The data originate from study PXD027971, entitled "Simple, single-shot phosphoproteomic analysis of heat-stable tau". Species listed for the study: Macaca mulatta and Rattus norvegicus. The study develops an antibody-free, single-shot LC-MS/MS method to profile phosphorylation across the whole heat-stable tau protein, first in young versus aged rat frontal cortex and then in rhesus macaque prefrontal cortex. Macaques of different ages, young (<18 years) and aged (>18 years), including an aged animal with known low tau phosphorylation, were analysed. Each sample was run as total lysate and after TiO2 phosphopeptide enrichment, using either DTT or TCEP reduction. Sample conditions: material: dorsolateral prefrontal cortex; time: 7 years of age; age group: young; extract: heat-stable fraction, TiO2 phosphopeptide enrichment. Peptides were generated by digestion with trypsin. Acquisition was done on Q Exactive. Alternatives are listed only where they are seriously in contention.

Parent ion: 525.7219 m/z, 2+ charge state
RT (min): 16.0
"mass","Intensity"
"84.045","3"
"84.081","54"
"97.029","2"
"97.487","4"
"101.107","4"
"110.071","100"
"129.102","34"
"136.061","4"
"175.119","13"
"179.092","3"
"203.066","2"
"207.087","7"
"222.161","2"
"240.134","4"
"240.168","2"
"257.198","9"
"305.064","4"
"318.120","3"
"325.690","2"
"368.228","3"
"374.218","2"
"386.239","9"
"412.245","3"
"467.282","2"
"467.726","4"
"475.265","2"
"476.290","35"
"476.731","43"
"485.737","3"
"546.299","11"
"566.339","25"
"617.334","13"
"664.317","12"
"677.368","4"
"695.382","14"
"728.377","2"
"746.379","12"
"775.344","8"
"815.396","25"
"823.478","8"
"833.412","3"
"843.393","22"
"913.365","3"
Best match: HS[Phospho]EAATAQR [confident]
Formula: C38H64N15O18P
Theoretical neutral mass: 1049.4291 Da
Precursor error: +0.1 ppm
Cleavages seen: 7 of 8
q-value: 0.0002
Taxon: Macaca mulatta
Neutral mass: 1049.429 Da
Residues the ladder does not order: A7-Q8
Peak assignments: {"84.045": "imm E-H2O", "110.071": "imm H", "175.119": "y1", "207.087": "b2-H3PO4", "305.064": "b2", "374.218": "y3", "475.265": "y4", "476.731": "parent-H3PO4^2+", "546.299": "y5", "617.334": "y6", "728.377": "y7-H2O", "746.379": "y7", "815.396": "y8-H3PO4", "913.365": "y8"}